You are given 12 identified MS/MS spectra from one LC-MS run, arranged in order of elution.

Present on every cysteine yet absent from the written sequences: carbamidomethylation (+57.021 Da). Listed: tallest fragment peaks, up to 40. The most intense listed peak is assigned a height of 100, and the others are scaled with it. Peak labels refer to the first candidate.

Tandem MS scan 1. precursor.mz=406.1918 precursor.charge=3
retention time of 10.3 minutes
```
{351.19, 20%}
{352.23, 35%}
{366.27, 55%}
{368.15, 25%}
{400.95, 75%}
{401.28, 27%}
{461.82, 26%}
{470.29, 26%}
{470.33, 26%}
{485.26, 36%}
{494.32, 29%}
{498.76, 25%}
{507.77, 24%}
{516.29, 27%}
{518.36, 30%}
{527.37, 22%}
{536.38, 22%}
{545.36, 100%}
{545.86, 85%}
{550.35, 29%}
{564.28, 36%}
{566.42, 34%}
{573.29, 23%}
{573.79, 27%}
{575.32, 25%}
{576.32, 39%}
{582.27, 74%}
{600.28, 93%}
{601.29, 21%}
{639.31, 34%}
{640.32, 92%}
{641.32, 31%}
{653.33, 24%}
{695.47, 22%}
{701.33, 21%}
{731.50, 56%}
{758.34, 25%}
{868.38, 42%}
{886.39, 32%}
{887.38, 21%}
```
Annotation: 351.19 -> y6^2; 485.26 -> y4; 507.77 -> y10^2; 516.29 -> b6; 573.29 -> y11^2; 600.28 -> y5; 601.29 -> y5 M+1; 701.33 -> y6; 758.34 -> y7; 886.39 -> y9; 887.38 -> y9 M+1
Suggested sequence: AMKGAGTDDHTL (almost certain)
Theoretical neutral mass: 1215.5554 Da
Precursor error: -1.5 ppm
Intensity explained: 23%
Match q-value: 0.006
Measured neutral mass: 1215.554 Da

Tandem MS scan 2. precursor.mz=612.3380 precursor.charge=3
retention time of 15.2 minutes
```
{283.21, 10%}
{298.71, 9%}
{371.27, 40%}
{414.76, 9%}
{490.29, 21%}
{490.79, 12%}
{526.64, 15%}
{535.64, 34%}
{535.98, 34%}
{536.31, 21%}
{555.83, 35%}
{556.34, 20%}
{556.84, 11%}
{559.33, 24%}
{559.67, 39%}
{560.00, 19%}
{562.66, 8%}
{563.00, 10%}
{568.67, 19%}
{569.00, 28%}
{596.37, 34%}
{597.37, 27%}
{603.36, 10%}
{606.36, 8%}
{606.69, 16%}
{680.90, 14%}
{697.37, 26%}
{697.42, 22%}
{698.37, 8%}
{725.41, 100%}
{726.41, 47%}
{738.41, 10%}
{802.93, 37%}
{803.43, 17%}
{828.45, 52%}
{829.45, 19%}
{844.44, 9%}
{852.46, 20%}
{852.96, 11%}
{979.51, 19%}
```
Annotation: 298.71 -> b5^2; 371.27 -> b3; 414.76 -> y7^2; 535.98 -> b14^3; 555.83 -> y10^2; 569.00 -> b15^3; 596.37 -> b5; 603.36 -> y5; 606.69 -> p-H2O^3; 680.90 -> b12^2; 697.37 -> a6; 725.41 -> b6; 726.41 -> b6 M+1; 738.41 -> b13^2; 802.93 -> b14^2; 828.45 -> y7; 829.45 -> y7 M+1; 852.46 -> b15^2
Suggested sequence: RTLPQEPGKPQKDEVL (almost certain)
Theoretical neutral mass: 1833.9949 Da
Precursor error: -1.5 ppm
Intensity explained: 58%
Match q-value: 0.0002
Measured neutral mass: 1833.992 Da

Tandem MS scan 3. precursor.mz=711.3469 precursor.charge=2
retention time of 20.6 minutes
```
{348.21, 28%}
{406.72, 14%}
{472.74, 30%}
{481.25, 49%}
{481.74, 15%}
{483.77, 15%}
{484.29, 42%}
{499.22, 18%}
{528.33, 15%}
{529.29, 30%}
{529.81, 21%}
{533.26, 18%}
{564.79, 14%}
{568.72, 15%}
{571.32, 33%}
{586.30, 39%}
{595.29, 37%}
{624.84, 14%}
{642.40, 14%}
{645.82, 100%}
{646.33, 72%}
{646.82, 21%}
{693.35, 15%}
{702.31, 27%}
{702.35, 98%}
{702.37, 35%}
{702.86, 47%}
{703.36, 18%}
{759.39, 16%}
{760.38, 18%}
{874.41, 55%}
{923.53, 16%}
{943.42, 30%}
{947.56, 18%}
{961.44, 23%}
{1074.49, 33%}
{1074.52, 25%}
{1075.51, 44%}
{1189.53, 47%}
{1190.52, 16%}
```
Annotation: 348.21 -> y3; 481.25 -> b11^2; 484.29 -> b6; 571.32 -> b7; 595.29 -> b13^2; 645.82 -> b14^2; 702.35 -> p-H2O^2; 759.39 -> b9; 874.41 -> b10; 943.42 -> b11-H2O; 961.44 -> b11; 1074.49 -> b12; 1189.53 -> b13
Suggested sequence: RGAGAASSTDSLDTL (almost certain)
Theoretical neutral mass: 1420.6794 Da
Precursor error: -0.1 ppm
Intensity explained: 48%
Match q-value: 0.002
Measured neutral mass: 1420.679 Da

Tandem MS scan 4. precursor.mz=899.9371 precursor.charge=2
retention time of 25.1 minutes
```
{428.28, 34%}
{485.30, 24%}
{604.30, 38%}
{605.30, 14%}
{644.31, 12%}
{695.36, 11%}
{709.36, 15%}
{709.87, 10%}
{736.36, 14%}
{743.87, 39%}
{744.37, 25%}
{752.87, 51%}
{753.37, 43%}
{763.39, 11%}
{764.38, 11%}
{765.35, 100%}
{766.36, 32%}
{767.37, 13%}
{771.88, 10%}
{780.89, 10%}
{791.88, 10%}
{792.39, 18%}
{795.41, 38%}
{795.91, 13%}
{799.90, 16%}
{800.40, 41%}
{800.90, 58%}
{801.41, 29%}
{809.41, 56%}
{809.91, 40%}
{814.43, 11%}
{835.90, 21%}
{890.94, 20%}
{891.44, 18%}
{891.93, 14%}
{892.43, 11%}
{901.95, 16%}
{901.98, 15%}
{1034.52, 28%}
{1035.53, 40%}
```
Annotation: 485.30 -> b6; 752.87 -> b16^2; 765.35 -> y7; 766.36 -> y7 M+1; 799.90 -> y16^2; 809.41 -> b17^2; 890.94 -> p-H2O^2; 1034.52 -> b11
Suggested sequence: SIAGGVGNQHIPGDNSIY (highly likely)
Theoretical neutral mass: 1797.8646 Da
Precursor error: -2.7 ppm
Intensity explained: 32%
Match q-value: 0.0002
Measured neutral mass: 1797.860 Da

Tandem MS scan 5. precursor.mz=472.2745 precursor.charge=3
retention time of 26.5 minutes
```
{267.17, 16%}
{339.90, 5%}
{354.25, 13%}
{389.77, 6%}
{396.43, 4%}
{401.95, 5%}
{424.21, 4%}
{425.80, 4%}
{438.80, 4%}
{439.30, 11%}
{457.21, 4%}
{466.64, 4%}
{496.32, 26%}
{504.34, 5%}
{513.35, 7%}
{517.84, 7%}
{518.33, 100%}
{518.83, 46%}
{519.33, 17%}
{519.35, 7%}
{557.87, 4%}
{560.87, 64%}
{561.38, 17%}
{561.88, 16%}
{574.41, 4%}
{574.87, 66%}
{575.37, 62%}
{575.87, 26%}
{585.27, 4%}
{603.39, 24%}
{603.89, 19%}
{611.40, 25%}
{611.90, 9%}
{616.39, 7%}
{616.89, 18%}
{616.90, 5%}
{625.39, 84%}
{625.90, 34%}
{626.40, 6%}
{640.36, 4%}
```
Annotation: 267.17 -> y2; 354.25 -> b6^2; 389.77 -> b7^2; 439.30 -> b8^2; 496.32 -> b4-NH3; 513.35 -> b4; 518.33 -> b10^2; 574.87 -> b11^2; 625.39 -> b12^2
Suggested sequence: RRTVPPAVTGITF (almost certain)
Theoretical neutral mass: 1413.8092 Da
Precursor error: -5.3 ppm
Intensity explained: 41%
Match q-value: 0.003
Measured neutral mass: 1413.802 Da

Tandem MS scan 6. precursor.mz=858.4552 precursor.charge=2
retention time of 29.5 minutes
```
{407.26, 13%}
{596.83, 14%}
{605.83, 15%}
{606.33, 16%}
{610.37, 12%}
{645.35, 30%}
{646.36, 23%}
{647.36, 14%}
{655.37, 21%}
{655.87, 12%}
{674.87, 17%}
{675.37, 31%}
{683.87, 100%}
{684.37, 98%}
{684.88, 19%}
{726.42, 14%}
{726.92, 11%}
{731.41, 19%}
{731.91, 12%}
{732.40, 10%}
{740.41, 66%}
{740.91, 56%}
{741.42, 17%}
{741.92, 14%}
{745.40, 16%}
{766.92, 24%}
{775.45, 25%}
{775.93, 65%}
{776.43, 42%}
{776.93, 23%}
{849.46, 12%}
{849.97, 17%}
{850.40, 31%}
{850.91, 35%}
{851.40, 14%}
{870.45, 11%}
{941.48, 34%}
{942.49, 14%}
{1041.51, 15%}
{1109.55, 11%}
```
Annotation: 407.26 -> y4; 645.35 -> b6; 683.87 -> b14^2; 740.41 -> b15^2; 775.45 -> y8; 775.93 -> b16^2; 849.46 -> p-H2O^2; 850.40 -> p-NH3^2; 870.45 -> b8; 941.48 -> b9; 942.49 -> b9 M+1; 1109.55 -> b11
Suggested sequence: TSQTARPQAPATVGLAF (almost certain)
Theoretical neutral mass: 1714.9002 Da
Precursor error: -2.6 ppm
Intensity explained: 40%
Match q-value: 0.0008
Measured neutral mass: 1714.896 Da

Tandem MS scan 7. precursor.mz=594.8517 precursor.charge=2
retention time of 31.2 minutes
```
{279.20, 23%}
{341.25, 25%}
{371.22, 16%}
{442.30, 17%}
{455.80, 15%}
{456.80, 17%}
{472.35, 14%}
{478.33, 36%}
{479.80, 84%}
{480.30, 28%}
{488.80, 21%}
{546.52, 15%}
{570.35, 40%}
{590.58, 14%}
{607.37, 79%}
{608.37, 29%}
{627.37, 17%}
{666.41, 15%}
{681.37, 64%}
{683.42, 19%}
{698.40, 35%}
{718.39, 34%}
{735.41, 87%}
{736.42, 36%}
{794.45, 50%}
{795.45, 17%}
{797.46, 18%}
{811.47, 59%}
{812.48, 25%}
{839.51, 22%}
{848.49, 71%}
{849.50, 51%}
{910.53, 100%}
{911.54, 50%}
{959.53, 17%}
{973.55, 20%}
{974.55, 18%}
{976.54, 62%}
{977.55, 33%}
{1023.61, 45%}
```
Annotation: 279.20 -> y2; 341.25 -> b3; 455.80 -> b8^2; 478.33 -> y4; 488.80 -> y8^2; 607.37 -> y5; 608.37 -> y5 M+1; 683.42 -> a6; 735.41 -> y6; 736.42 -> y6 M+1; 839.51 -> b7; 848.49 -> y7; 910.53 -> b8; 911.54 -> b8 M+1; 959.53 -> y8-NH3; 976.54 -> y8; 977.55 -> y8 M+1; 1023.61 -> b9
Suggested sequence: LVQLQEKALF (almost certain)
Theoretical neutral mass: 1187.6914 Da
Precursor error: -2.2 ppm
Intensity explained: 53%
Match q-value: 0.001
Measured neutral mass: 1187.689 Da

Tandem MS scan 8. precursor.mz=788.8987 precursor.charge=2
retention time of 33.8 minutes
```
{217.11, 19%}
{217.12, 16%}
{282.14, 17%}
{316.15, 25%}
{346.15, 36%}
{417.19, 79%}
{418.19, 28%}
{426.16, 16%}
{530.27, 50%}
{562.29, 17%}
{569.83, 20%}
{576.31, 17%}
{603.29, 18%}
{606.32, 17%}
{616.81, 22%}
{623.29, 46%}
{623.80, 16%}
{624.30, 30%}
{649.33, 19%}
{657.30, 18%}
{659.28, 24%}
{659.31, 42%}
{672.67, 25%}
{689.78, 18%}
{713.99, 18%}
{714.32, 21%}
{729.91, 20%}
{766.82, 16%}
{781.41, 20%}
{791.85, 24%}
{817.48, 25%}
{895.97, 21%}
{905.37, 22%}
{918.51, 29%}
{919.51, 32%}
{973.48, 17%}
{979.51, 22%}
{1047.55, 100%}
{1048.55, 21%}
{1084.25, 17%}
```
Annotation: 217.11 -> b2; 346.15 -> b3; 417.19 -> b4; 418.19 -> b4 M+1; 530.27 -> b5; 616.81 -> y11^2; 659.31 -> b6; 817.48 -> y7; 918.51 -> y8; 1047.55 -> y9; 1048.55 -> y9 M+1
Suggested sequence: TDEAIETDDLTIKL (highly likely)
Theoretical neutral mass: 1575.7879 Da
Precursor error: -3.2 ppm
Intensity explained: 43%
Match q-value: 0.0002
Measured neutral mass: 1575.783 Da

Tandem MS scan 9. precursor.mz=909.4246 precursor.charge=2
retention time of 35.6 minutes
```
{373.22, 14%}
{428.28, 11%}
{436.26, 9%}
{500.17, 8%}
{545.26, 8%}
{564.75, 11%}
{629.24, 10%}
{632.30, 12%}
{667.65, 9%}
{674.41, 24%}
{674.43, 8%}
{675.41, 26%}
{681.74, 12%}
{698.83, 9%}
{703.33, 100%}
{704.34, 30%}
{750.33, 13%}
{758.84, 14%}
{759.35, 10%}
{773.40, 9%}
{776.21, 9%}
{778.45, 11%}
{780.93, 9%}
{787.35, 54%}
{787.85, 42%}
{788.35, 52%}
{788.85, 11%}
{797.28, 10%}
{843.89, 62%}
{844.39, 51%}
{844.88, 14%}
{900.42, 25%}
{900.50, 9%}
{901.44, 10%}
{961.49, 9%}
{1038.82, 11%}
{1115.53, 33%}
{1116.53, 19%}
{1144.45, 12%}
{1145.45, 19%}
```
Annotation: 632.30 -> b5; 674.41 -> y6; 675.41 -> a6; 703.33 -> b6; 704.34 -> b6 M+1; 758.84 -> b14^2; 787.35 -> b15^2; 843.89 -> b16^2; 900.42 -> p-H2O^2; 961.49 -> y9; 1115.53 -> y11; 1116.53 -> y11 M+1; 1144.45 -> b11
Suggested sequence: RVSCEAPGDGDPFQGLL (highly likely)
Theoretical neutral mass: 1816.8414 Da
Precursor error: -3.7 ppm
Intensity explained: 51%
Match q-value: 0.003
Measured neutral mass: 1816.835 Da

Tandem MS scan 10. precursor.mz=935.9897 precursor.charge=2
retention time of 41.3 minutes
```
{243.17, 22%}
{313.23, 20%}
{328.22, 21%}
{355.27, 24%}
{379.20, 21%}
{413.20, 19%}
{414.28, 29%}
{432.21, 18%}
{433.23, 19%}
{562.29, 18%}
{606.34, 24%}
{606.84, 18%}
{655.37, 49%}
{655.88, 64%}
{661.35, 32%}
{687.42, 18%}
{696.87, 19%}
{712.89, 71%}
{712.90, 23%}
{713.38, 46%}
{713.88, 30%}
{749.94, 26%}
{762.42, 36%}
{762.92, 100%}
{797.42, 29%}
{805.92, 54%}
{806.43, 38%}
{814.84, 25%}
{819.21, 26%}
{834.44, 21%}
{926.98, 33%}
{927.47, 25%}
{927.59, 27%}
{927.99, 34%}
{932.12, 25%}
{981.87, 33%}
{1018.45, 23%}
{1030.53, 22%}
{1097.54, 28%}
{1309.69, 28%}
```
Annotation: 243.17 -> y2-H2O; 414.28 -> b4; 562.29 -> y5; 655.37 -> b13^2; 661.35 -> y6; 712.89 -> b14^2; 762.42 -> b15^2; 805.92 -> b16^2; 926.98 -> p-H2O^2; 1097.54 -> b11; 1309.69 -> b13
Suggested sequence: RVSAPGESIEALVDVSEL (highly likely)
Theoretical neutral mass: 1869.9684 Da
Precursor error: -1.9 ppm
Intensity explained: 32%
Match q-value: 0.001
Measured neutral mass: 1869.965 Da

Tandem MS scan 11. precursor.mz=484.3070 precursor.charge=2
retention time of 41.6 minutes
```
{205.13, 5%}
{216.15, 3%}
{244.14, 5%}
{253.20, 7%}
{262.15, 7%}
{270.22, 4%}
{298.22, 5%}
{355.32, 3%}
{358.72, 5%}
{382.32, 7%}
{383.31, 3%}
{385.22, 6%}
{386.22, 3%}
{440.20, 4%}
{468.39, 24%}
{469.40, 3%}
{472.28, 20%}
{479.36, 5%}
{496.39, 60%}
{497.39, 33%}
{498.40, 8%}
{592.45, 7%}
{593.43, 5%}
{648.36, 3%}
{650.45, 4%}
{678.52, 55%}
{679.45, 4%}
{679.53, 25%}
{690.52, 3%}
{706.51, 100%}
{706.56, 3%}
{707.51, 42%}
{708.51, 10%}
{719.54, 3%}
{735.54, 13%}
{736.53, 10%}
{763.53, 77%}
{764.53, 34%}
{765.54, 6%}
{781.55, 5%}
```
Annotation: 205.13 -> y1; 244.14 -> y2-H2O; 253.20 -> b2-NH3; 262.15 -> y2; 270.22 -> b2; 355.32 -> a3; 383.31 -> b3; 468.39 -> a4; 472.28 -> y4; 479.36 -> b4-NH3; 496.39 -> b4; 593.43 -> b5; 706.51 -> b6; 735.54 -> a7; 763.53 -> b7; 764.53 -> b7 M+1
Suggested sequence: IRLIPLGW (almost certain)
Theoretical neutral mass: 966.6015 Da
Precursor error: -2.1 ppm
Intensity explained: 59%
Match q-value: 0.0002
Measured neutral mass: 966.599 Da

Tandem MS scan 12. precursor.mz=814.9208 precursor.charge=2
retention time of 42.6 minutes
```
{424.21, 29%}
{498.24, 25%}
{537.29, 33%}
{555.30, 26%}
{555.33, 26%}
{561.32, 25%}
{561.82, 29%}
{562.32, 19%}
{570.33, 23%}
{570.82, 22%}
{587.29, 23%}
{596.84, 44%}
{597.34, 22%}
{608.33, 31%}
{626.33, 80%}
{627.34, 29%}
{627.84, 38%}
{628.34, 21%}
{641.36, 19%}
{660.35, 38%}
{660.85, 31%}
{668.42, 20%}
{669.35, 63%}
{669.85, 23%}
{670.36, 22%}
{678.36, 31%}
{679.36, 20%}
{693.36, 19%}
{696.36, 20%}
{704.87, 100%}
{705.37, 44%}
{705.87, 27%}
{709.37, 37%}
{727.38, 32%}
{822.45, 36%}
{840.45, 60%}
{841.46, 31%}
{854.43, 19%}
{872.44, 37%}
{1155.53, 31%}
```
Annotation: 424.21 -> b4-H2O; 537.29 -> b5-H2O; 555.33 -> b5; 608.33 -> b6-H2O; 626.33 -> b6; 627.34 -> b6 M+1; 709.37 -> b7-H2O; 727.38 -> b7; 822.45 -> b8-H2O; 840.45 -> b8; 841.46 -> b8 M+1; 1155.53 -> b11
Suggested sequence: ESPQLATLAEDVTAAL (highly likely)
Theoretical neutral mass: 1627.8305 Da
Precursor error: -2.1 ppm
Intensity explained: 35%
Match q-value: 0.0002
Measured neutral mass: 1627.827 Da

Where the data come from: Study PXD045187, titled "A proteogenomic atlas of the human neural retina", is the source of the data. The sample was prepared from Homo sapiens. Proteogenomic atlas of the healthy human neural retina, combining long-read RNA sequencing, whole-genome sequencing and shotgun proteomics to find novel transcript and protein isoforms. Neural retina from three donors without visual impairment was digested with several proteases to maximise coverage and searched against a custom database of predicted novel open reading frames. Sample conditions: material: neural retina; clinical group: healthy (no visual impairment). Cleavage enzyme: chymotrypsin. Mass spectrometer: timsTOF Pro 2. The fragment scans are low resolution (about ±0.5 m/z).